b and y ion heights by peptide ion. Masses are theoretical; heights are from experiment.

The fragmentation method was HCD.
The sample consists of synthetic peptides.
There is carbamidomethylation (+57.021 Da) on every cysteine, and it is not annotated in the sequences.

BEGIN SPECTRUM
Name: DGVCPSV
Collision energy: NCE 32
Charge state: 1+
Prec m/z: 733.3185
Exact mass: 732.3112
m/z | Intensität | Zuordnung
173.056 | 5 | b2
205.118 | 16 | y2
272.124 | 45 | b3
302.171 | 100 | y3
432.155 | 11 | b4
462.202 | 40 | y4
529.208 | 1 | b5
END SPECTRUM

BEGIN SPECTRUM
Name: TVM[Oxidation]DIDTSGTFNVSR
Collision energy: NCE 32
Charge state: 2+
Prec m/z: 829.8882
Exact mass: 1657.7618
m/z | Intensität | Zuordnung
175.119 | 6 | y1
201.123 | 21 | b2
262.151 | 16 | y2
348.159 | 23 | b3
361.219 | 6 | y3
463.186 | 28 | b4
475.262 | 9 | y4
576.270 | 4 | b5
622.331 | 10 | y5
691.297 | 2 | b6
723.378 | 7 | y6
780.400 | 31 | y7
867.432 | 37 | y8
968.480 | 48 | y9
1083.506 | 100 | y10
1196.591 | 21 | y11
1311.618 | 30 | y12
1458.653 | 6 | y13
END SPECTRUM

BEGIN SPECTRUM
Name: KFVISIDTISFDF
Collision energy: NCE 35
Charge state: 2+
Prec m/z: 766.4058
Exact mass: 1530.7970
m/z | Intensität | Zuordnung
166.086 | 66 | y1
276.171 | 6 | b2
281.113 | 100 | y2
375.239 | 19 | b3
428.182 | 7 | y3
452.761 | 7 | b8(2+)
488.323 | 34 | b4
515.214 | 4 | y4
552.819 | 3 | b10(2+)
575.355 | 12 | b5
628.298 | 1 | y5
688.439 | 14 | b6
803.466 | 15 | b7
904.514 | 23 | b8
1017.598 | 12 | b9
1104.630 | 7 | b10
1251.698 | 1 | b11
END SPECTRUM

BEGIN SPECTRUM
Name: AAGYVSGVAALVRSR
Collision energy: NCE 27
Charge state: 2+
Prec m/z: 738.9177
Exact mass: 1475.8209
m/z | Intensität | Zuordnung
143.081 | 12 | b2
175.119 | 57 | y1
200.103 | 27 | b3
262.151 | 36 | y2
363.166 | 78 | b4
462.235 | 48 | b5
464.788 | 21 | y9(2+)
508.304 | 40 | y10(2+)
557.838 | 44 | y11(2+)
639.370 | 33 | y12(2+)
667.881 | 94 | y13(2+)
701.442 | 27 | y6
703.399 | 35 | y14(2+)
705.357 | 31 | b8
772.479 | 64 | y7
776.394 | 23 | b9
871.547 | 21 | y8
928.569 | 31 | y9
1015.601 | 100 | y10
1114.669 | 40 | y11
1302.716 | 31 | b14
END SPECTRUM